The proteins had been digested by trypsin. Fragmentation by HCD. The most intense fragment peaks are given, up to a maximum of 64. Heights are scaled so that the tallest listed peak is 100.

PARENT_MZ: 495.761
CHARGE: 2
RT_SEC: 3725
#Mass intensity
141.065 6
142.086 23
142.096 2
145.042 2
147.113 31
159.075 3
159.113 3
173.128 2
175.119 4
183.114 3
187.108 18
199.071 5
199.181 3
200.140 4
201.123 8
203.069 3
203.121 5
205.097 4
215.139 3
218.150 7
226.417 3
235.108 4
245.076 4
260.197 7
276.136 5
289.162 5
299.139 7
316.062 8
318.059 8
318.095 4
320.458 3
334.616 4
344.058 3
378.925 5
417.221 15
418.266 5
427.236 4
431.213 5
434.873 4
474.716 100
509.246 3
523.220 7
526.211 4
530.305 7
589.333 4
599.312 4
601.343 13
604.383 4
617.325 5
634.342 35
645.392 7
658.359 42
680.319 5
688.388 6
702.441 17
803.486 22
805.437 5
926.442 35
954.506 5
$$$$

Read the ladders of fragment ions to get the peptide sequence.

The precursor at m/z 495.761, charge 2+, has a neutral mass of 989.507 Da.

y ladder (C-terminus first), start = water + proton (19.018):
y1 175.119: +156.101 = R
y2 289.162: +114.043 = N
y3 417.221: +128.059 = Q
y4 530.305: +113.084 = L/I
y5 601.343: +71.038 = A
y6 658.359: +57.016 = G
y7 805.437: +147.078 = F
Difference between MH+ and the last y ion: 185.08 = tentatively A + N, or G + Q, order unknown

So far the sequence reads <185.08>FGALQNR, with masses in place of the unread parts. L = Leu or Ile.

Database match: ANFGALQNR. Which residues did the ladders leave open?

Gap 185.08 -> AN (185.080)
The whole peptide comes to 989.504 Da, against 989.507 measured.

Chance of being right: 99%
What each peak is:
175.119 → y1
289.162 → y2
417.221 → y3
530.305 → y4
601.343 → y5
658.359 → y6
805.437 → y7